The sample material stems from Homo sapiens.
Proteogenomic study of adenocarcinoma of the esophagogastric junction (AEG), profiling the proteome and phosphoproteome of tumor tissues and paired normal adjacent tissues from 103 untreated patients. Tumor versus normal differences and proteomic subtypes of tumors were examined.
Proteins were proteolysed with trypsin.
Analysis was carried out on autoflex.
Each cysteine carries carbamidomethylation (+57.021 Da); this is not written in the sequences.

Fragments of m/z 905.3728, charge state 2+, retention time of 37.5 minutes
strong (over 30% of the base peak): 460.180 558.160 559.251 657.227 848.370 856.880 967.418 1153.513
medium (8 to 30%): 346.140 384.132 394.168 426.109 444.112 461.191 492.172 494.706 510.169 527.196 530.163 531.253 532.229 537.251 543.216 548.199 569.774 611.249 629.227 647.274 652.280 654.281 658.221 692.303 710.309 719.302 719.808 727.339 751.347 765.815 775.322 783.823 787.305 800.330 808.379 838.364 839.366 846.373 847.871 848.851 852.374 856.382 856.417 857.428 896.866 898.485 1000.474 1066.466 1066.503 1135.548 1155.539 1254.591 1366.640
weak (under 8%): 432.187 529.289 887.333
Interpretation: S[Phospho]FENVSVESVDSSSEK (prob. 99%)
Modifications: phosphorylation on S1
Theoretical neutral mass: 1808.7353 Da
Mass error: -2.4 ppm
Matched intensity: 45%
Bonds covered: 9 of 15
Organism: Homo sapiens
Peak assignments: 346.140 b3-H3PO4, 426.109 b3-H2O, 444.112 b3, 460.180 b4-H3PO4, 530.163 a4, 537.251 y5, 558.160 b4, 559.251 b5-H3PO4, 652.280 y6, 657.227 b5, 751.347 y7, 838.364 y8, 856.382 p-H3PO4++, 896.866 p-NH3++, 967.418 y9, 1066.503 y10, 1153.513 y11, 1366.640 y13